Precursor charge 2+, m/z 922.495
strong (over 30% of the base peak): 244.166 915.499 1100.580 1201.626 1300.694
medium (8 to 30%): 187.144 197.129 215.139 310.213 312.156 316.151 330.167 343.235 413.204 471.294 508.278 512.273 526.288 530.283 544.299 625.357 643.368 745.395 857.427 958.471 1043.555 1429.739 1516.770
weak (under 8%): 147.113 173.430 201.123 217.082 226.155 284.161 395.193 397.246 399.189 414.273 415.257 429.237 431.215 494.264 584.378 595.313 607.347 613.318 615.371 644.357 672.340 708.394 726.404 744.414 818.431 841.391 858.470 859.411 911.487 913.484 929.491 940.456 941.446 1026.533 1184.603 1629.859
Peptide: LTLSEVTGQGLC(+58.01)IGAVPK
Confidence: 99%
Modifications: carboxymethylation on C12 | Molecular formula: C80H138N20O27S | Monoisotopic mass: 1842.9761 Da | Matched intensity: 81% | Bonds covered: 16 of 17 | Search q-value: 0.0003 | Order not shown by the fragments: L1-T2
Annotation: y1 = 147.11 | y2 = 244.17 | y3 = 343.24 | y4 = 414.27 | y5 = 471.29 | y6 = 584.38 | y7 = 745.40 | y8 = 858.47 | y9 = 915.50 | y10 = 1043.56 | y11 = 1100.58 | y12 = 1201.63 | y13 = 1300.69 | y14 = 1429.74 | y15 = 1516.77 | y16 = 1629.86 | b2 = 215.14 | b4 = 415.26 | b5 = 544.30 | b6 = 643.37 | b7 = 744.41 | b9 = 929.49 | y2-H2O = 226.16 | y10-NH3 = 1026.53 | y12-NH3 = 1184.60 | b2-H2O = 197.13 | b3-H2O = 310.21 | b4-H2O = 397.25 | b5-H2O = 526.29 | b6-H2O = 625.36 | b7-H2O = 726.40 | b9-H2O = 911.49 | a2 = 187.14 | a6 = 615.37 | parent-H2O++ = 913.48 | internal-LS = 201.12 | internal-SE = 217.08 | internal-LSE-H2O = 312.16 | internal-SEV = 316.15 | internal-LSE = 330.17 | internal-LSEV = 429.24 | internal-TLSE = 431.22

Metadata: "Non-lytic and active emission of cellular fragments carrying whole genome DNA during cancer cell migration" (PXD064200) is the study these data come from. This sample is of Mus musculus origin. EV proteins from 200 ml conditioned medium; 20 µg in-gel stacking, DTT reduction, alkylation, trypsin; C18 nanoLC 3 h gradient; Orbitrap Fusion DDA, MS1 120k, HCD 15k, top speed. The digest was prepared with trypsin. Spectrometer: Orbitrap Fusion.